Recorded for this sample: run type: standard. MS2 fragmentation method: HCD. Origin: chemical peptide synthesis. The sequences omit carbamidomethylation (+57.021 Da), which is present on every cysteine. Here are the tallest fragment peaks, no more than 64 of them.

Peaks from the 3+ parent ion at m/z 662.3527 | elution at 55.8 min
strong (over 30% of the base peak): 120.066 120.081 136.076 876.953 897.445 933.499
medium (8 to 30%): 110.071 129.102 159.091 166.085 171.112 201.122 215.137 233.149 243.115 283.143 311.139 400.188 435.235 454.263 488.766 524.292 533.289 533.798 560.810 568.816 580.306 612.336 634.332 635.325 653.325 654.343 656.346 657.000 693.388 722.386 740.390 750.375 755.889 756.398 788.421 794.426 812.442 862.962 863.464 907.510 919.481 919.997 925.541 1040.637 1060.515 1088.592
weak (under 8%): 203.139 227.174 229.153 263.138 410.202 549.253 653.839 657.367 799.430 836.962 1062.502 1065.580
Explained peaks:
120.066 y1 +T
233.149 y2 +I
612.336 y5 +HLE
812.442 y7 +SL
925.541 y8 +I
1088.592 y9 +Y
788.421 y13^2
919.481 y15^2 +YV
311.139 b2 +FY
410.202 b3 +V
653.325 b5 +KD
750.375 b6 +P
897.445 b7 +F
1060.515 b8 +Y
755.889 b12^2
876.953 b14^2 +LE
933.499 b15^2 +I
215.137 y2-H2O
794.426 y7-H2O
907.510 y8-H2O
454.263 y8-H2O^2
635.325 b5-H2O
283.143 a2
722.386 a6
656.346 precursor-H2O^3
201.122 int(IS)
263.138 int(YV)
110.071 immonium H
120.081 immonium F
136.076 immonium Y
Proposed sequence: FYVKDPFYISLHLEIT (99%)
Theoretical neutral mass: 1984.0346 Da; Explained intensity: 61%; Cleavages seen: 12 of 15; Measured neutral mass: 1984.036 Da; Residues whose order the peaks leave open: K4-D5, S10-L11, L13-E14